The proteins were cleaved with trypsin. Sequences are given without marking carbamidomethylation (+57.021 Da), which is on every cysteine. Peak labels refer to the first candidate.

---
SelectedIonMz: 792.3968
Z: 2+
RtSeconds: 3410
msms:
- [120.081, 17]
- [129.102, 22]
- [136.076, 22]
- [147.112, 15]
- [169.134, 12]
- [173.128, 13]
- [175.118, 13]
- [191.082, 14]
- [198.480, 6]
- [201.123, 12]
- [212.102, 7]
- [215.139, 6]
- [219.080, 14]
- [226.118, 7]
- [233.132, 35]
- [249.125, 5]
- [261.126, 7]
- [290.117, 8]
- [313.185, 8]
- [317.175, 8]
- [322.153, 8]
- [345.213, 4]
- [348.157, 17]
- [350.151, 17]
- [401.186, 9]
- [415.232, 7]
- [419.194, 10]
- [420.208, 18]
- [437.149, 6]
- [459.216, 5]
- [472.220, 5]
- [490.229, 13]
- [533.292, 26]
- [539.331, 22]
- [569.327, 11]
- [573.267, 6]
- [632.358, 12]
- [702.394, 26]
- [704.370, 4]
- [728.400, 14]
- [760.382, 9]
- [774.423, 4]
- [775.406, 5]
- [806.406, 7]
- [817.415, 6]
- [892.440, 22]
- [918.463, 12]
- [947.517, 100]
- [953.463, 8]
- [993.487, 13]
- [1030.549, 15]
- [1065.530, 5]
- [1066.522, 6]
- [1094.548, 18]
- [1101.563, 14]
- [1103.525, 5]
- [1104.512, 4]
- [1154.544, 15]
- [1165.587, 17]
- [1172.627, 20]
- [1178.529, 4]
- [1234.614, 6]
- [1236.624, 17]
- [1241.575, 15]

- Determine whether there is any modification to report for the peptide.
  Yes - oxidation on M3 and oxidation on M6.

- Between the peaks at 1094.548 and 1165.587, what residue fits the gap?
  Gap 71.039: alanine (A), residue mass 71.037.

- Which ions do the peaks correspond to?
  147.112 is y1, 420.208 is y4, 533.292 is y5, 632.358 is y6, 947.517 is y9, 1094.548 is y10, 1165.587 is y11, 1236.624 is y12, 201.123 is b2, 348.157 is b3, 419.194 is b4, 490.229 is b5, 129.102 is y1-H2O, 1030.549 is y10-CH4SO, 1172.627 is y12-CH4SO, 401.186 is b4-H2O, 472.220 is b5-H2O, 573.267 is b6-CH4SO, 173.128 is a2, 290.117 is int. M(+15.99)AA, 415.232 is int. PFAV, 437.149 is int. M(+15.99)AAM(+15.99), 120.081 is imm(F)

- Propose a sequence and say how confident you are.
  SLM(+15.99)AAM(+15.99)PFAVIGSEK 99%